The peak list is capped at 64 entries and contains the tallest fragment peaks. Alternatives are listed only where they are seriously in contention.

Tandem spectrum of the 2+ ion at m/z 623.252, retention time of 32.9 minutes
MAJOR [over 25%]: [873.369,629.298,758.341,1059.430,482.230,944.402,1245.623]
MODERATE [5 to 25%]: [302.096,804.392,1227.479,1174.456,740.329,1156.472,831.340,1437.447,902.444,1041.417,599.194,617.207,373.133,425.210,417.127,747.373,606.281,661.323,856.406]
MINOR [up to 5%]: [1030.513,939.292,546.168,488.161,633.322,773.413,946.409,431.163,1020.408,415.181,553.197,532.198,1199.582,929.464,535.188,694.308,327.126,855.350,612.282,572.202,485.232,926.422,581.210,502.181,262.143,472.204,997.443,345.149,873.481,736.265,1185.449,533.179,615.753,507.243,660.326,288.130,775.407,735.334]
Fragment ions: y3 +YSR 425.210, y4 +G 482.230, y5 +F 629.298, y6 +E 758.341, y7 +D 873.369, y8 +A 944.402, y9 +D 1059.430, y10 +D 1174.456, b3 +ADD 302.096, b4 +A 373.133, b5 +D 488.161, b6 +E 617.207, y6-H2O 740.329, y7-H2O 855.350, y9-H2O 1041.417, b6-H2O 599.194
Hits:
1) ADDADEFGYSR (confidence 0.99)
Modifications: none
Elemental formula: C52H72N14O22
Backbone bonds with an ion: 8 of 10
Protein's organism: Homo sapiens
Order not fixed by the main ion series: Y9-R11

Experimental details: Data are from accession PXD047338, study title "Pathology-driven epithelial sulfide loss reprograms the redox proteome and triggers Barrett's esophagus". Sample species: Homo sapiens. Experimental condition: material: esophageal biopsy. The proteins were cleaved with trypsin. MS/MS acquired on timsTOF Pro 2.